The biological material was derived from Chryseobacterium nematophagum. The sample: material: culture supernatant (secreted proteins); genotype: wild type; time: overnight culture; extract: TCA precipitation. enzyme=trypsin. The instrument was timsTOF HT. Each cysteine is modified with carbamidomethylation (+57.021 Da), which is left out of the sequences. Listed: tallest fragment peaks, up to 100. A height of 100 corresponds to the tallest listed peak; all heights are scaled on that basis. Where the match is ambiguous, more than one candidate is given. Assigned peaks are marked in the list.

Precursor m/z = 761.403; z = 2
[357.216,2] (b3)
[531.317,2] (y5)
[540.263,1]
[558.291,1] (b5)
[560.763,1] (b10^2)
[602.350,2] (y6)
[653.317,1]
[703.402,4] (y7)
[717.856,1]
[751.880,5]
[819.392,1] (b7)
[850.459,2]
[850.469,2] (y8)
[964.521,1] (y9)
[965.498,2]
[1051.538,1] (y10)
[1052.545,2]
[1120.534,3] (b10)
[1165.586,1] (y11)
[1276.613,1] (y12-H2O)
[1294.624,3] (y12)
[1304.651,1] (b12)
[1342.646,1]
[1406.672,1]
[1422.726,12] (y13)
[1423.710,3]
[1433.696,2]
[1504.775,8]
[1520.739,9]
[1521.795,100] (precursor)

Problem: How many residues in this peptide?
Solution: Length: 14 residues.

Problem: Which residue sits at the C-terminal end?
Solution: Lysine (K).

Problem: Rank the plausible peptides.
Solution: VKENSNFTAELAAK
Confidence: secure, 99%

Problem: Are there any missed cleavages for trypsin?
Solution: The peptide has 1, after K2.

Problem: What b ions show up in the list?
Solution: b3, b5, b7, b10 and b12.